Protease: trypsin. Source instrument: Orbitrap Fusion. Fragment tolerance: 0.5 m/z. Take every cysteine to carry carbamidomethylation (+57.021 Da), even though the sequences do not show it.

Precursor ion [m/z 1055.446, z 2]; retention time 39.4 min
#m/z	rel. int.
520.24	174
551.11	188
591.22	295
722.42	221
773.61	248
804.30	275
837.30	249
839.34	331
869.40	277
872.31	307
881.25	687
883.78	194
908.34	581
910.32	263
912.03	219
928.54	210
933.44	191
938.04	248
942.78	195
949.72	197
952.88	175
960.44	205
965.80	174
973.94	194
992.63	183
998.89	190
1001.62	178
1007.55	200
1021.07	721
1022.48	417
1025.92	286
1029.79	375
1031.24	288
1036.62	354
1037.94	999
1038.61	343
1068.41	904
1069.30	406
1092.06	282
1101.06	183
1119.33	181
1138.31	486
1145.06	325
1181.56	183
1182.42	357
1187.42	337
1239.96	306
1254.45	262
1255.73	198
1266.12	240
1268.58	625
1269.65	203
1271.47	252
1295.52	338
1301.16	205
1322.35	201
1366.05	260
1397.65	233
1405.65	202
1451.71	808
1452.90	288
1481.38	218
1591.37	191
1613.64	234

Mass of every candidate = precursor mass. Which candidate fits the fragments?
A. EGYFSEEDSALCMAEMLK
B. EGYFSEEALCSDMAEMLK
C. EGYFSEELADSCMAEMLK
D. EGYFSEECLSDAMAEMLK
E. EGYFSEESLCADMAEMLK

Choice E, EGYFSEESLCADMAEMLK. Totals of matched b and y ions: 7 for A, 8 for B, 7 for C, 8 for D and 11 for E.

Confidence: secure, 99%
Annotation:
- y4, 520.24
- y5, 591.22
- y6, 722.42
- y7, 837.30
- y15²⁺, 881.25
- y8, 908.34
- y9, 1068.41
- y9 13C, 1069.30
- y10, 1181.56
- y11, 1268.58
- y11 13C, 1269.65
- y12, 1397.65
- y14, 1613.64